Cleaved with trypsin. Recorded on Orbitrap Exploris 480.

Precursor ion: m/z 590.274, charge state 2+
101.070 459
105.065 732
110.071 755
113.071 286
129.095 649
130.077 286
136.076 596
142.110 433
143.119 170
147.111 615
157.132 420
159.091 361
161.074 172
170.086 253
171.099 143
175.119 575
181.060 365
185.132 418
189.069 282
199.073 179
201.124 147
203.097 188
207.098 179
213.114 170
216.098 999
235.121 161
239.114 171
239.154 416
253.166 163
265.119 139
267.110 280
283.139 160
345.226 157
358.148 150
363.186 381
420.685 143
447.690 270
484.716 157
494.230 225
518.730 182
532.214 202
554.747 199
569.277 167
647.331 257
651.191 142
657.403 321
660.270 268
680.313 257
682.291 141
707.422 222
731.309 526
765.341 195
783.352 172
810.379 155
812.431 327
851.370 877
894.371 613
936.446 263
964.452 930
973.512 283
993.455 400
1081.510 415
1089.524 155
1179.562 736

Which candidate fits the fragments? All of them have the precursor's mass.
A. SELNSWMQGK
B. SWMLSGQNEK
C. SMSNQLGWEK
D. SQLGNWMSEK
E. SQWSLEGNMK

Answer D: SQLGNWMSEK.

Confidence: 0.99
Matched peaks: y1 (147.111) | y3 (363.186) | y4 (494.230) | y5 (680.313) | y7 (851.370) | y8 (964.452) | b2 (216.098) | b2-17 (199.073) | int. GNW (358.148) | imm. Q (101.070) | imm. W (159.091)